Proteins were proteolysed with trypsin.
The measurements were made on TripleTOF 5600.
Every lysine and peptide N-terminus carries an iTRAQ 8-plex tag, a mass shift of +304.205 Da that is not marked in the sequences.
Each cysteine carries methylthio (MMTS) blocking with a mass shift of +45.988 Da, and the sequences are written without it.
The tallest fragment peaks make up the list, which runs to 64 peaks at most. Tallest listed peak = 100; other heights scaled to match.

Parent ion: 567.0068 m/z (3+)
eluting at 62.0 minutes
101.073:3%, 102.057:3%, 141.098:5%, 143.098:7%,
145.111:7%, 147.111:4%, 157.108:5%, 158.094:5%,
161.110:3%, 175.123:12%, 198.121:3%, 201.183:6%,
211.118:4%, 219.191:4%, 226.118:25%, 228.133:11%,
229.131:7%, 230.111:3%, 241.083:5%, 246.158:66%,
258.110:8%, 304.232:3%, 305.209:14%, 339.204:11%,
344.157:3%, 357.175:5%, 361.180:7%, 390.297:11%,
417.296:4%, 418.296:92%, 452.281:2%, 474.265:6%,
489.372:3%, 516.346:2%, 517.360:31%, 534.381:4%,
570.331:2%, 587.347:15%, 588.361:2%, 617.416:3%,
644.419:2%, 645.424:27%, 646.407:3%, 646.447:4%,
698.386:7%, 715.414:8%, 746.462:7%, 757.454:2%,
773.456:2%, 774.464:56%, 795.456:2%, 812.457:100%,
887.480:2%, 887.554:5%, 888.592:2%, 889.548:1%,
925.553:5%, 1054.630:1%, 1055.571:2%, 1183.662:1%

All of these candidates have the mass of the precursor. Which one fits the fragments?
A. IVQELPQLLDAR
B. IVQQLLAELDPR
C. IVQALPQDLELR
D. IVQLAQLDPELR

Result: A, IVQELPQLLDAR. Count of matched b and y ions: 12 for A, 3 for B, 3 for C and 3 for D.

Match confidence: firm, 99%
Assigned peaks: y7 812.46; b1 418.30; y2 246.16; b4 774.46; b2 517.36; b3 645.42; int PQ 226.12; y5 587.35; int LPQ 339.20; int VQ 228.13; a1 390.30; y6 715.41; int QE 258.11; y3 361.18; y2-NH3 229.13; y6-NH3 698.39; y4 474.27; y1-NH3 158.09; y8 925.55; b5 887.55; y1-H2O 157.11; int VQE 357.18; int PQ-CO 198.12; y3-NH3 344.16; a2 489.37; int QE-CO 230.11; y5-NH3 570.33; b4-NH3 757.45